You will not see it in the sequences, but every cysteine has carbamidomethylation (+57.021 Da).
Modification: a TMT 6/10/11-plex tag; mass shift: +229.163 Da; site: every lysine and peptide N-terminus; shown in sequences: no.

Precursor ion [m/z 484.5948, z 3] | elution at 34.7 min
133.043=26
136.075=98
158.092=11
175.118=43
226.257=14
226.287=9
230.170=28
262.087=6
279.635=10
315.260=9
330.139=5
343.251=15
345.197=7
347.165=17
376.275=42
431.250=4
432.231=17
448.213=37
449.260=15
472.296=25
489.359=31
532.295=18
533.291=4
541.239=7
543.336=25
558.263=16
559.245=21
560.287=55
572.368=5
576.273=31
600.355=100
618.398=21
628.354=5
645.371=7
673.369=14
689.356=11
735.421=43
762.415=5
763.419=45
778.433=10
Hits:
1. IEAGYIQTGDR (secure)
Modified residues: only the fixed ones
Formula: C60[13C]4H103N16[15N]O21
Calculated mass: 1450.7619 Da
Precursor error: +0.5 ppm
Share of listed intensity explained: 65%
Bonds covered: 9 of 10
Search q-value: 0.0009
Source protein: HBS1-like protein (HBS1L, Q9Y450)
Residues: 509-519
Measured neutral mass: 1450.763 Da
Stretches of unproven order: G9-D10
Peaks accounted for:
y1 175.118
y3 347.165
y4 448.213
y5 576.273
y6 689.356
b1 343.251
b2 472.296
b3 543.336
b4 600.355
b5 763.419
y1-NH3 158.092
y3-NH3 330.139
y5-H2O 558.263
y5-NH3 559.245
y5-H2O(2+) 279.635
a1 315.260
a5 735.421
imm. Y 136.075
tag ion 230.170

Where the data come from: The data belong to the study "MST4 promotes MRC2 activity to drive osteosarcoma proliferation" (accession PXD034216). Sample organism: Homo sapiens. Conditions of this sample: strain: SaOS-2; material: osteosarcoma cells; tmt mix: MST4 overexpression and empty vector control, three replicates each. Proteolytic enzyme: trypsin. Which instrument and fragmentation? Orbitrap Fusion and HCD.